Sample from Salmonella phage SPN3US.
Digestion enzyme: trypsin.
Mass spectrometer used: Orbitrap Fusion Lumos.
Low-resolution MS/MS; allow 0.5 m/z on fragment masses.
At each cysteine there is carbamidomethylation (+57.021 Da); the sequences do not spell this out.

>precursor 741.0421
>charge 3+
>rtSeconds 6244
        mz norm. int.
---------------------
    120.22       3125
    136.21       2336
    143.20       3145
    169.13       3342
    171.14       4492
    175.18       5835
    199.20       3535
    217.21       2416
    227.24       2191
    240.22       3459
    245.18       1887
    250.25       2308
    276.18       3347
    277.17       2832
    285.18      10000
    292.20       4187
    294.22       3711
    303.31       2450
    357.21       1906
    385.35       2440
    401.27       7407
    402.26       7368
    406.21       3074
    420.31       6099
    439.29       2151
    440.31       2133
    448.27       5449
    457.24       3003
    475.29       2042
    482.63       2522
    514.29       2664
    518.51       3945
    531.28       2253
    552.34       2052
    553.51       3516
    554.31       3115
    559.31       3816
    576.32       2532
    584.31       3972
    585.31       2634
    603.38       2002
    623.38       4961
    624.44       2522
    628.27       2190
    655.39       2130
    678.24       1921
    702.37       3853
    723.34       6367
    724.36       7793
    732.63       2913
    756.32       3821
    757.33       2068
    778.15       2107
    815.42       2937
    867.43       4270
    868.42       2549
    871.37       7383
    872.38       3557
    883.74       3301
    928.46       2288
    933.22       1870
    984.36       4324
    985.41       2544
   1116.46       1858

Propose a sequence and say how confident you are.
1) TSHLLAPFPAAMIDTAFFDR 99%

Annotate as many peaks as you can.
y7 (871.37); y1 (175.18); b6 (623.38); y8 (984.36); b8 (867.43); y4 (584.31); b10^2 (518.51); b7-H2O (702.37); y6 (756.32); y7 13C (872.38); imm(F) (120.22); b8 13C (868.42); y8 13C (985.41); b6 13C (624.44); b4 (439.29); y5 (655.39); y6 13C (757.33); b5 (552.34); y12^2 or y18^3 (678.24)

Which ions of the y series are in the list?
y1, y4, y5, y6, y7 and y8.